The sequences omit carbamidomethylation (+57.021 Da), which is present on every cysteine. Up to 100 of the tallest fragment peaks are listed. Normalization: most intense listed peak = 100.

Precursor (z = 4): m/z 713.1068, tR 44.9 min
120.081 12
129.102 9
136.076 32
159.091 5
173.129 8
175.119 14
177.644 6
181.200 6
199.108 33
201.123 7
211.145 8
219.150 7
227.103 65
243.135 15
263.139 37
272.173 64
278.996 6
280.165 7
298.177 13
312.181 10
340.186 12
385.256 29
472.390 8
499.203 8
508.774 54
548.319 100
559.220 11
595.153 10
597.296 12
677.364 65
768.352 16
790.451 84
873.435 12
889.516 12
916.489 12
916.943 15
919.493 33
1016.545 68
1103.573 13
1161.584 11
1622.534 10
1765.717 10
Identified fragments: 136.076 -> immonium Y; 173.129 -> int. LS-CO; 175.119 -> y1; 199.108 -> int. PE-CO; 201.123 -> int. LS; 211.145 -> int. PL; 227.103 -> int. PE; 243.135 -> int. EL; 272.173 -> y2; 280.165 -> int. PLS-H2O; 298.177 -> int. PLS; 340.186 -> int. EPL; 385.256 -> y3; 508.774 -> y8 2+; 548.319 -> y4; 677.364 -> y5; 768.352 -> b14 2+; 790.451 -> y6; 873.435 -> b16 2+; 916.943 -> b17 2+; 919.493 -> y7; 1016.545 -> y8; 1103.573 -> y9
Potential peptides: {"LQSHSSPEGKEEPEPLSPELEYIPR isolated at M+1": 0.90}
Elemental formula: C125H194N32O44
Theoretical neutral mass: 2847.3927 Da
Protein's organism: Homo sapiens

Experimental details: The sample comes from Homo sapiens. Fragmentation method: HCD.